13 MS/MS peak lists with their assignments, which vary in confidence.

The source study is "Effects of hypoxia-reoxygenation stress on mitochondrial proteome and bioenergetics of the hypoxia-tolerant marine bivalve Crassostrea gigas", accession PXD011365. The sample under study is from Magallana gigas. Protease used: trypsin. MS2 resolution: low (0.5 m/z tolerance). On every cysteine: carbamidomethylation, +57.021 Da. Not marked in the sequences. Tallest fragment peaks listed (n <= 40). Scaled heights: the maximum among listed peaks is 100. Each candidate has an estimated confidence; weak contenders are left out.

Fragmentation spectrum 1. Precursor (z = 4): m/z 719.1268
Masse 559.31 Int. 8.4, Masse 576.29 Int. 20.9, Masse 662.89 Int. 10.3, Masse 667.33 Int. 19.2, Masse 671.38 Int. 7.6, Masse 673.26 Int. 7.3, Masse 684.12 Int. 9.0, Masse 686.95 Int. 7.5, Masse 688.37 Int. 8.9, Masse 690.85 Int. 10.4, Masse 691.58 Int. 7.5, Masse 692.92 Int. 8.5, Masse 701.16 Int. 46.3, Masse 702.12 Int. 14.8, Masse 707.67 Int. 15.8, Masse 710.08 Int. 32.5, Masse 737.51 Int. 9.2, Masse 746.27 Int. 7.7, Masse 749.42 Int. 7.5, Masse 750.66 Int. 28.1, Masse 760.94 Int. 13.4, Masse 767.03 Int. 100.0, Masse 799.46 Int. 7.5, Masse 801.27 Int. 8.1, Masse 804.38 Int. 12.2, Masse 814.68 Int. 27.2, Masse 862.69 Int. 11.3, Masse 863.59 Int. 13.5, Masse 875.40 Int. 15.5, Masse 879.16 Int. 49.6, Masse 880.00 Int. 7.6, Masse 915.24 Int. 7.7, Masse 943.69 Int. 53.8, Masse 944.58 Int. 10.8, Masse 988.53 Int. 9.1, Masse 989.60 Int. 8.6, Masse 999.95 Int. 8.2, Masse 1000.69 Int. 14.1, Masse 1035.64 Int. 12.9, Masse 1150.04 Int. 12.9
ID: QGQYVPMAIEEQVTVIYAGVKGHLDK
Certainty: 0.90
Competing matches: none
Annotation:
b5-NH3 or b10++ 559.31
b5 576.29
y18+++ 667.33
b6 673.26
y19+++ 690.85
y13++ 701.16
b13++ 737.51
y14++ 750.66
y21+++ 767.03
b7 804.38
y15++ 814.68
b8 875.40
y16++ 879.16
y17++ 943.69
b9 988.53
y18++ 999.95
y19++ 1035.64
y21++ 1150.04

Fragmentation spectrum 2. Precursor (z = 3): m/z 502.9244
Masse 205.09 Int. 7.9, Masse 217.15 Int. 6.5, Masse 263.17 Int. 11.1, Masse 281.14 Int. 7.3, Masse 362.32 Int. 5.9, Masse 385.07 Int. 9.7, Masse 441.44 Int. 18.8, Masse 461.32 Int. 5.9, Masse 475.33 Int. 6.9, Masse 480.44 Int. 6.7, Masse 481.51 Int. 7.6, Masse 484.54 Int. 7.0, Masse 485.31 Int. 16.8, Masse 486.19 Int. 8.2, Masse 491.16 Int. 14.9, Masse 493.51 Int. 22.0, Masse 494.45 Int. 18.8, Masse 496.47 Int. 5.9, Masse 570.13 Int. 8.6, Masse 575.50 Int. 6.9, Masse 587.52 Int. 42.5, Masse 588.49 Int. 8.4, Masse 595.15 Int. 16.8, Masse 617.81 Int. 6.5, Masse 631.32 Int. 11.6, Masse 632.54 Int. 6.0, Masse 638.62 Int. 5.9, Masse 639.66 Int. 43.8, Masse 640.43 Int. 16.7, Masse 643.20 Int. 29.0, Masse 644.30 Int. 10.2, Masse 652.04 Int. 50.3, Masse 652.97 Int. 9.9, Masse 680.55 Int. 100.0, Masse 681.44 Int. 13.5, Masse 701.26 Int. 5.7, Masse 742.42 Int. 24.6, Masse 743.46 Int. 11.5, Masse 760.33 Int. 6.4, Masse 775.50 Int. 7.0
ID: FGEYEIHGISIGGK
Certainty: 0.99
Competing matches: none
Annotation:
b2 205.09
y8++ 385.07
y9++ 441.44
y5 461.32
y11++ 587.52
y7 631.32
y12++ 652.04
y13++ 680.55

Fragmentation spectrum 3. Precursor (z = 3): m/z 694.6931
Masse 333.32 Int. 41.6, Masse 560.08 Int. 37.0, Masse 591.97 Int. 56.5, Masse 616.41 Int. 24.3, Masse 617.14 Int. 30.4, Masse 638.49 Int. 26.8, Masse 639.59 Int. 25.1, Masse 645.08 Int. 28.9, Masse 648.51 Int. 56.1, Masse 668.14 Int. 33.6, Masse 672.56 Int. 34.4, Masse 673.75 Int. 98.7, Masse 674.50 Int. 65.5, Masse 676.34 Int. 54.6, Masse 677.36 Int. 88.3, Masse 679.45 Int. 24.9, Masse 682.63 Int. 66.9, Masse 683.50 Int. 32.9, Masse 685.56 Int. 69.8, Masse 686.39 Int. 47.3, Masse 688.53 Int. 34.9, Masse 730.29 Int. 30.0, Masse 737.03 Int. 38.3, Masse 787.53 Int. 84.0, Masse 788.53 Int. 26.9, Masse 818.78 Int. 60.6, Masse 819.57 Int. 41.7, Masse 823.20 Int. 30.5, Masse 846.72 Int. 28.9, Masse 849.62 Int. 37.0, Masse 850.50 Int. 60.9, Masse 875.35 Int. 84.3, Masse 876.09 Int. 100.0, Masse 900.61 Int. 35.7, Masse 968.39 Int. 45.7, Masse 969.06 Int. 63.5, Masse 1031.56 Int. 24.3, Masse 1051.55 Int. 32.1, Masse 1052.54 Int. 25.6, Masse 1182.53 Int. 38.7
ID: EGIFYQEAIMIVNQIWK
Certainty: 0.99
Competing matches: none
Annotation:
y2 333.32
b10++ 591.97
b11++ 648.51
y5 688.53
y12++ 737.03
y6 787.53
y6 isotope 788.53
y13++ or b14++ 818.78
b15++ 875.35
y7 900.61
y8 1031.56
b9 1051.55
b9 isotope 1052.54
b10 1182.53

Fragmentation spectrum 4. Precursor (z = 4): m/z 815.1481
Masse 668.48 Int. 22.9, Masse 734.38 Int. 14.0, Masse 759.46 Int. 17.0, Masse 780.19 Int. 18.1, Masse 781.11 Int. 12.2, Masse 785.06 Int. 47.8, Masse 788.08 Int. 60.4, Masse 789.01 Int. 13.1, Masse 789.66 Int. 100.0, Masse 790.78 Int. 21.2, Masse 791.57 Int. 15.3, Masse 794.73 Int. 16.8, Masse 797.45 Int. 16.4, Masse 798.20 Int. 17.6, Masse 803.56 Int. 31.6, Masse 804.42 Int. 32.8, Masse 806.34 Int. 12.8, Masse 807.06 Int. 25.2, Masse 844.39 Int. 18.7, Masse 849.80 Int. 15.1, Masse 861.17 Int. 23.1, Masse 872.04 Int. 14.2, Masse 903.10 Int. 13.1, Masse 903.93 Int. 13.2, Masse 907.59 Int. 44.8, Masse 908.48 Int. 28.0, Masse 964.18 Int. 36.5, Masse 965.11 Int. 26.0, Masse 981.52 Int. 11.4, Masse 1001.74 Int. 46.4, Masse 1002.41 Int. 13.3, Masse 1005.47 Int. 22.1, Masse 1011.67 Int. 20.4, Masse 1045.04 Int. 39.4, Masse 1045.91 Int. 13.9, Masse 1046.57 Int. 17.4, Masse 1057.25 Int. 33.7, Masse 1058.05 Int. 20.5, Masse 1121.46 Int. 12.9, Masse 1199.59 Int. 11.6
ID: LLNLDVAMISVSPIDNHGFCSLGPGVDCTR
Certainty: 0.60
Competing matches: something else 0.40
Annotation:
b6 668.48
y7 804.42
y8-NH3 844.39
y18++ 1001.74
y19++ 1045.04
b22++ 1199.59

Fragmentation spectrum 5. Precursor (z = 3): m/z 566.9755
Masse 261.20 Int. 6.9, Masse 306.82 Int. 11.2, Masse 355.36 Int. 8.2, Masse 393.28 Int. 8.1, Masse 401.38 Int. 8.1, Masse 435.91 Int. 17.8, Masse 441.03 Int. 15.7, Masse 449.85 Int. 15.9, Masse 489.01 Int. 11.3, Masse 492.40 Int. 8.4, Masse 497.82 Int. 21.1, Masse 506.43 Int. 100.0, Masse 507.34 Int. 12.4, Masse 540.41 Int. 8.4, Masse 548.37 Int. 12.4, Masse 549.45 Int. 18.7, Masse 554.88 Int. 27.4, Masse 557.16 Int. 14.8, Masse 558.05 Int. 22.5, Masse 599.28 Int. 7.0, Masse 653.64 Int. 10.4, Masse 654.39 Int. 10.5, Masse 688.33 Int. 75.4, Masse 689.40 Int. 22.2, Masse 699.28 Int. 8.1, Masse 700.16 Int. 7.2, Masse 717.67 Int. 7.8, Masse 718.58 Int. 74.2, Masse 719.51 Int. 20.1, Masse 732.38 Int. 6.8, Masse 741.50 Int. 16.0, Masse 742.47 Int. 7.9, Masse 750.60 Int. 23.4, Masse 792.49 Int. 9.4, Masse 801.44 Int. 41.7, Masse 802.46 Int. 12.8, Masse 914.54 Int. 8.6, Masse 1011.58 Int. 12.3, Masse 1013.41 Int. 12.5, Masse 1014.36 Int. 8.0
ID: AQKDNMPLLDAIIEK
Certainty: 0.99
Competing matches: none
Annotation:
b7++ 393.28
y7++ 401.38
b8++ 449.85
y9++ or b9++ 506.43
b10-H2O++ 554.88
b5 557.16
b11++ 599.28
y6 688.33
y6 isotope 689.40
y13-H2O++ 741.50
y13++ 750.60
y7 801.44
y7 isotope 802.46
y8 914.54
y9 or b9 1011.58

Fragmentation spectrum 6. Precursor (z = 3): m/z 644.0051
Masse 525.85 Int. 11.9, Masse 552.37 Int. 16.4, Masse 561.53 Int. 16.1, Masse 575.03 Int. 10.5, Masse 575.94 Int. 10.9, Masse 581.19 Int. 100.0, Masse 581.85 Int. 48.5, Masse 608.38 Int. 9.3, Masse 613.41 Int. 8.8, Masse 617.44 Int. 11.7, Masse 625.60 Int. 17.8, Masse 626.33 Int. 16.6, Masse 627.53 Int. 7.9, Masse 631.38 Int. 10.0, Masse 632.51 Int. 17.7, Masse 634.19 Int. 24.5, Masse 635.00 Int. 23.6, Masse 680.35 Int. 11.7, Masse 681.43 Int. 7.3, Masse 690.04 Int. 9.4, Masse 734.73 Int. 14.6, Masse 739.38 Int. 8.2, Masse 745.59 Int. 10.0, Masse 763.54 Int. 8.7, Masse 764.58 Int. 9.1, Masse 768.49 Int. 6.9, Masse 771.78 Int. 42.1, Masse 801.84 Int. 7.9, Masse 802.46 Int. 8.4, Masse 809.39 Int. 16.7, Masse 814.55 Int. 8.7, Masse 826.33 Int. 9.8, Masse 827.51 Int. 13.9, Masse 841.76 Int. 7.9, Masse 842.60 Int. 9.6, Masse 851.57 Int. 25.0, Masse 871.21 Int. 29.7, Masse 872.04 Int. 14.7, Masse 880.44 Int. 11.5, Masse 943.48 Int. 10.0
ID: LDVLREPNLAEQFETR
Certainty: 0.99
Competing matches: none
Annotation:
b9++ 525.85
y4 552.37
b10++ 561.53
y5 680.35
b12++ 690.04
y12++ 745.59
b13++ 763.54
y13++ 801.84
y6 809.39
y14++ 851.57
y7 880.44

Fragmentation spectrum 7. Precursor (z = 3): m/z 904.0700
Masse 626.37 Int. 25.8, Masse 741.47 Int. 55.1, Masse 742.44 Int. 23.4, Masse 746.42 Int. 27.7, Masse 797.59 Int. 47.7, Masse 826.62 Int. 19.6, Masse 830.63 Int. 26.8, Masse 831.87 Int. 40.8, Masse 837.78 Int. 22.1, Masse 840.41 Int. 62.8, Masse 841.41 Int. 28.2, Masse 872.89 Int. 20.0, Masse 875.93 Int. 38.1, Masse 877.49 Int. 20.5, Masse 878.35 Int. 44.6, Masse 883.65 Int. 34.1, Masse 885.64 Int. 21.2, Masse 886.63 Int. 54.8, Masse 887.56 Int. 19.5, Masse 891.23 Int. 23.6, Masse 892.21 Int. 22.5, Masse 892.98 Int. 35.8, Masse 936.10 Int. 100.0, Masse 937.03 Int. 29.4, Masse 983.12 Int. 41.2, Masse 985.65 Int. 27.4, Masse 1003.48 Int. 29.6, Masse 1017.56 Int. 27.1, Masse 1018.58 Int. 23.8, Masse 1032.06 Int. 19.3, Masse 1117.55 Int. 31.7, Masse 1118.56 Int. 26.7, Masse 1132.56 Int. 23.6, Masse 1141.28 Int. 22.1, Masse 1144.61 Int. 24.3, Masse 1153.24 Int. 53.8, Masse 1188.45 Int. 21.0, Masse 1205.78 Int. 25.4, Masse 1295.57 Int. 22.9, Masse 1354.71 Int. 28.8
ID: LSTQSNDPSSDYINANYVDGYMQK
Certainty: 0.99
Competing matches: none
Annotation:
y5 626.37
y6 741.47
y6 isotope 742.44
b7 746.42
b15++ 797.59
y7 840.41
y7 isotope 841.41
y15++ 891.23
b17++ 936.10
y17++ 983.12
b18++ 985.65
y8 1003.48
b10 1017.56
y9 1117.55
y9 isotope 1118.56
b11 1132.56
y20++ 1141.28
b21++ 1153.24
b12 1295.57

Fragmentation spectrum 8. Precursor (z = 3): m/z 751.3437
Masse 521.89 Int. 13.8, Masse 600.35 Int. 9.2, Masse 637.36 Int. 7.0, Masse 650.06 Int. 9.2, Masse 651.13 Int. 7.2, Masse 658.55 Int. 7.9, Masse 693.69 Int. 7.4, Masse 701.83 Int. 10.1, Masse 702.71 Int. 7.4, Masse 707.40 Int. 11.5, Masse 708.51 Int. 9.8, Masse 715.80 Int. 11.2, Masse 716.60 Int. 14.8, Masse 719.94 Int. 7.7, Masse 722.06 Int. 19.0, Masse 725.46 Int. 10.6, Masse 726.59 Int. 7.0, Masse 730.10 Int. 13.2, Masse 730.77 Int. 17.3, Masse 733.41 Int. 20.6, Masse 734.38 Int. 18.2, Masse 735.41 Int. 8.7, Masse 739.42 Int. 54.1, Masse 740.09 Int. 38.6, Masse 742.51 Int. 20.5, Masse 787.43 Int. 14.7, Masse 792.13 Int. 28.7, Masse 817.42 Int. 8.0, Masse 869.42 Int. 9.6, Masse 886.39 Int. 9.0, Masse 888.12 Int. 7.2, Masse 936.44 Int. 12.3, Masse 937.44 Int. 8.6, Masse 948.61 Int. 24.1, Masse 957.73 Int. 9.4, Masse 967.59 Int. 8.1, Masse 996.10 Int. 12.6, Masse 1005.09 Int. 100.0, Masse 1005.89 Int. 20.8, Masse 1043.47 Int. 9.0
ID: QPVEM[Oxidation]GTQNTDVDYDWIPK
Certainty: 0.60
Competing matches: something else 0.40
Annotation:
b13-H2O++ 707.40
b13++ 716.60
y14-H2O++ 817.42
b8-H2O 869.42
y7 936.44
y7 isotope 937.44
b16++ 948.61
b17-H2O++ 996.10
b17++ 1005.09

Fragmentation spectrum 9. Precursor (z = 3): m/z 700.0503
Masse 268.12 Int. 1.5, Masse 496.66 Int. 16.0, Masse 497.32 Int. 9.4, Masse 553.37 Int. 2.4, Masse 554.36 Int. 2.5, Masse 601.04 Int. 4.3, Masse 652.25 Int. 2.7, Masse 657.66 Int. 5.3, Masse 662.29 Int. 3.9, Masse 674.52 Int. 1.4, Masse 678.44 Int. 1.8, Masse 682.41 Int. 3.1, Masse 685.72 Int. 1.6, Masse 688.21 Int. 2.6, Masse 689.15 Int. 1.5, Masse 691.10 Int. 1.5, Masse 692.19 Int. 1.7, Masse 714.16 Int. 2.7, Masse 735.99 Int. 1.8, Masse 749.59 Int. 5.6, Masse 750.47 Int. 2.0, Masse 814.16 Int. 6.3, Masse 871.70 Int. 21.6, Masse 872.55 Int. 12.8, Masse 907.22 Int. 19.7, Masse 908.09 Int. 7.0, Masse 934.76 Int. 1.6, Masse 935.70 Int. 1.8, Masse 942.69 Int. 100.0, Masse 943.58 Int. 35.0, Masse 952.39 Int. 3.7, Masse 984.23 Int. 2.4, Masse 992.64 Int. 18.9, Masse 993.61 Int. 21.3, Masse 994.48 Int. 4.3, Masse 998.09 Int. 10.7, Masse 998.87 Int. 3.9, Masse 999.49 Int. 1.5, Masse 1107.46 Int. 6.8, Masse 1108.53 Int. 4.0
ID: ITAADEAIINQQLEELKAK
Certainty: 0.90
Competing matches: none
Annotation:
y11++ 657.66
b13-H2O++ 682.41
y12++ 714.16
y13++ 749.59
y14++ 814.16
y15++ 871.70
y16++ 907.22
y17++ 942.69
y18-H2O++ 984.23

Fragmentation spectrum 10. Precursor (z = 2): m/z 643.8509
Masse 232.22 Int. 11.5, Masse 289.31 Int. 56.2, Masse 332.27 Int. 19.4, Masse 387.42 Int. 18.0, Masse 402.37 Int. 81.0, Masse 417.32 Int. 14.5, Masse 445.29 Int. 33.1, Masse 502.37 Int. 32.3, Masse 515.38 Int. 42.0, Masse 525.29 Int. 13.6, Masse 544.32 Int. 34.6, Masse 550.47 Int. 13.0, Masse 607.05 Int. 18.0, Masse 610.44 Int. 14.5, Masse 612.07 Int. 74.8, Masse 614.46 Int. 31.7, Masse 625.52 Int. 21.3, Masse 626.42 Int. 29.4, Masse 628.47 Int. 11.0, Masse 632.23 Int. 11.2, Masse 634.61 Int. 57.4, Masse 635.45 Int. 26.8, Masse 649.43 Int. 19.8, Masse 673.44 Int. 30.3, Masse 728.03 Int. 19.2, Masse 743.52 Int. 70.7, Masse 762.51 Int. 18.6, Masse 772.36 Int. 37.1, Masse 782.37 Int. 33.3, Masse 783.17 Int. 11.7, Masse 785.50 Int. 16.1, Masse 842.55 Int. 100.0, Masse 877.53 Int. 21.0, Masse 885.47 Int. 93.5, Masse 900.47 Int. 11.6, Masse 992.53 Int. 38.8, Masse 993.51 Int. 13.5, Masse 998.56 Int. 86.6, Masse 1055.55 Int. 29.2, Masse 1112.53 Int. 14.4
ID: DTDIVEVLIGGR
Certainty: 0.99
Competing matches: none
Annotation:
y2 232.22
y3 289.31
b3 332.27
y4 402.37
a4 417.32
b4 445.29
y5 515.38
b5 544.32
y6 614.46
precursor-H2O++ 634.61
b6 673.44
y7 743.52
b7 772.36
y8 842.55
b8 885.47
b9 998.56
b10 1055.55
b11 1112.53

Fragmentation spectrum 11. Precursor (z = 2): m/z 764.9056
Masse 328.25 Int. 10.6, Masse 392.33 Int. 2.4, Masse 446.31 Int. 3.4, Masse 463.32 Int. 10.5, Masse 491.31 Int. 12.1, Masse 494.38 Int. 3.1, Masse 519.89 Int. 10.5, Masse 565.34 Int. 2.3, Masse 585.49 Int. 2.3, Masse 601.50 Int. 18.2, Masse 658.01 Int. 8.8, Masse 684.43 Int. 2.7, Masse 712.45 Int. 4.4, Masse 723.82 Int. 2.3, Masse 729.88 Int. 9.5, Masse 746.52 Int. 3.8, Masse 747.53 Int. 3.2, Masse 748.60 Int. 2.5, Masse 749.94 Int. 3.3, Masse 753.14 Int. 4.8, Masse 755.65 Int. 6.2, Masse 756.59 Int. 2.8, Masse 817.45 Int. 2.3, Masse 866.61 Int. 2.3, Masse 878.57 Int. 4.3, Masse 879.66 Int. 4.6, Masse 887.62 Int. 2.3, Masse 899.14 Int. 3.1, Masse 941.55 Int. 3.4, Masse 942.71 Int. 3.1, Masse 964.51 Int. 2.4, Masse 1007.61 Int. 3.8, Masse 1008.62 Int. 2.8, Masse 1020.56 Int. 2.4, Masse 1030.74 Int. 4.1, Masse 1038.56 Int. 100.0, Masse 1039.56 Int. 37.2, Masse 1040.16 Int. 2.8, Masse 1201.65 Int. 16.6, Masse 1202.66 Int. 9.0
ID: VDIYPTQFAFLSK
Certainty: 0.99
Competing matches: none
Annotation:
b3 328.25
a4 463.32
b4 491.31
y4 494.38
y9++ 519.89
y5 565.34
y10++ 601.50
y11++ 658.01
y6 712.45
b7 817.45
y8 941.55
b8 964.51
a9 1007.61
y9-H2O 1020.56
y9 1038.56
y9 isotope 1039.56
y10 1201.65
y10 isotope 1202.66

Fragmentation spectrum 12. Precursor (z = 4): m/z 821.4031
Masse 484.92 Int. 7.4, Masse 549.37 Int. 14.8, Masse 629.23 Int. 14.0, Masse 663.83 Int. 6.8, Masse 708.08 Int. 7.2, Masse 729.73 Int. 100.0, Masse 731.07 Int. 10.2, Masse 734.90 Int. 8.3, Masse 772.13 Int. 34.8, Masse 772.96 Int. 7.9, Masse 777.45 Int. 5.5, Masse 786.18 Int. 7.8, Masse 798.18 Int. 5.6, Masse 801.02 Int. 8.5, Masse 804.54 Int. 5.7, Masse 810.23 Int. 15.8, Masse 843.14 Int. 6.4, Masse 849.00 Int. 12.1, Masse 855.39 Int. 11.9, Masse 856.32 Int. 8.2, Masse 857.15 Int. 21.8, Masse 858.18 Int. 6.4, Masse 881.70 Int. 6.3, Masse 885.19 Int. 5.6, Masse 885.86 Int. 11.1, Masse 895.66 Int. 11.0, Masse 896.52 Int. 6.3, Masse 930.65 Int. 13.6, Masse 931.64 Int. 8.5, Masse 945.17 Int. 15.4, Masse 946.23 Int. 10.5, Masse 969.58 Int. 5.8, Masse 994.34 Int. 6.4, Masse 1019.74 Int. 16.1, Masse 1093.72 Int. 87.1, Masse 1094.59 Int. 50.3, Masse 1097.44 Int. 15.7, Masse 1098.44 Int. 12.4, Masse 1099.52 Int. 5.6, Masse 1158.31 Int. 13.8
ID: AHMAAFPELEPSLVETVIGEVDESGDLDRR
Certainty: 0.60
Competing matches: something else 0.40
Annotation:
b9++ 484.92
b10++ 549.37
b6 629.23
y20+++ 729.73
y13++ or y6 731.07
y22+++ 810.23
b8 855.39
b8 isotope 856.32
y16++ 895.66
y17++ 945.17
y20++ 1093.72
b10 1097.44
b10 isotope 1098.44
y21++ 1158.31

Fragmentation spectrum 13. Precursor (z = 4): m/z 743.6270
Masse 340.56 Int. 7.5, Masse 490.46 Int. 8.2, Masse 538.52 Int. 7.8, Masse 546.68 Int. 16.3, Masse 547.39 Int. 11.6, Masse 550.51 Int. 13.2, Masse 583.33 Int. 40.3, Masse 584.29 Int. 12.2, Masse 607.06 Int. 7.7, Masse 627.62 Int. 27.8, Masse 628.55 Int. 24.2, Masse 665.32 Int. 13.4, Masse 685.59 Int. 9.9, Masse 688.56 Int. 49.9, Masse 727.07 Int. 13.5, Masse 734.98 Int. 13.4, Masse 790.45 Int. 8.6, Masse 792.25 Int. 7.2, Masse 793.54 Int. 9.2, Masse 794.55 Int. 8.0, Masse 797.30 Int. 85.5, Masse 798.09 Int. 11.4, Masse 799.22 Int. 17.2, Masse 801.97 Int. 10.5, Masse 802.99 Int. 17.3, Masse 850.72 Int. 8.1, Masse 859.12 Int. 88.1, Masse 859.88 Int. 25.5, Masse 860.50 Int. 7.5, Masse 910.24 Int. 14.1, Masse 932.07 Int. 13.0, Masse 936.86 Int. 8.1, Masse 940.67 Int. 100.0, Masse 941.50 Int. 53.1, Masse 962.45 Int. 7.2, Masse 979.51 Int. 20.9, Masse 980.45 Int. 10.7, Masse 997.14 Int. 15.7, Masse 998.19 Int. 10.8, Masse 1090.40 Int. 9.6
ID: KDPEIPLGELYNNIYIHPDPDYTVR
Certainty: 0.99
Competing matches: none
Annotation:
b6++ 340.56
b9++ 490.46
y4 538.52
y9++ 550.51
b5 583.33
b5 isotope 584.29
y10++ 607.06
y15+++ 627.62
b12++ 685.59
y11++ 688.56
y18+++ 727.07
b7 793.54
y20+++ 797.30
b14++ 799.22
y13++ 801.97
y14++ 859.12
y23+++ 910.24
b16++ 936.86
y15++ 940.67
b9 979.51
b9 isotope 980.45
y18++ 1090.40